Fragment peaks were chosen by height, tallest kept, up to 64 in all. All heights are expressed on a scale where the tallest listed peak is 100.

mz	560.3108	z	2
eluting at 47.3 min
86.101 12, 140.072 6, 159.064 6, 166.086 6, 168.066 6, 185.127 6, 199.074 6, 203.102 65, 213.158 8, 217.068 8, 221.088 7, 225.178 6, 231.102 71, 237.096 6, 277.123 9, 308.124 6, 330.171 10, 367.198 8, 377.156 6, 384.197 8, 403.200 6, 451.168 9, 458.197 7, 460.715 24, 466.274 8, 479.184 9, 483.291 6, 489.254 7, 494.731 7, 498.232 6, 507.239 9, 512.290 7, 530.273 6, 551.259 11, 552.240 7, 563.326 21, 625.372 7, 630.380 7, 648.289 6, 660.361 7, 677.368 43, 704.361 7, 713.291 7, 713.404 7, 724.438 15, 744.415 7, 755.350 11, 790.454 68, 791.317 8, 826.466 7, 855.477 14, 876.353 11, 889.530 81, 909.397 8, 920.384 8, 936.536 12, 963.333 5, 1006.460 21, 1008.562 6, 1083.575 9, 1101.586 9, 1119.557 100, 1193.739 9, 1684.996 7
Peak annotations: y(7) = 889.530 | b(2) = 231.102 | y(6) = 790.454 | a(2) = 203.102 | y(5) = 677.368 | y(4) = 563.326 | b(8)-H2O = 936.536 | b(3) = 330.171 | y(2)-NH3 = 277.123 | int. VL = 213.158 | b(7) = 826.466 | b(6) = 713.404 | int. NRIQ = 512.290 | y(1) = 166.086
Shortlist: {"TEVLNRIQF": 0.99}
Intensity explained: 45%
Bond coverage: 7 of 8
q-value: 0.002
Protein match: Exportin-6 (XPO6, Q96QU8)
Species: Homo sapiens
Neutral mass: 1118.607 Da
Residues whose order the peaks leave open: T1-E2

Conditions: Species: Homo sapiens. The study asks whether the peptide-editing chaperone tapasin focuses the MHC class I peptide repertoire toward high-affinity ligands. MHC class I peptides were eluted from 721.220 cells engineered to express tapasin and one of three closely related allomorphs: HLA-B*44:02 (tapasin dependent), HLA-B*44:05 (tapasin independent) or HLA-B*44:05 W147A (tapasin dependent). The peptides of each line were fractionated into pools and analysed by mass spectrometry. Measurement was carried out with no protease digestion. Data acquired on TripleTOF 5600.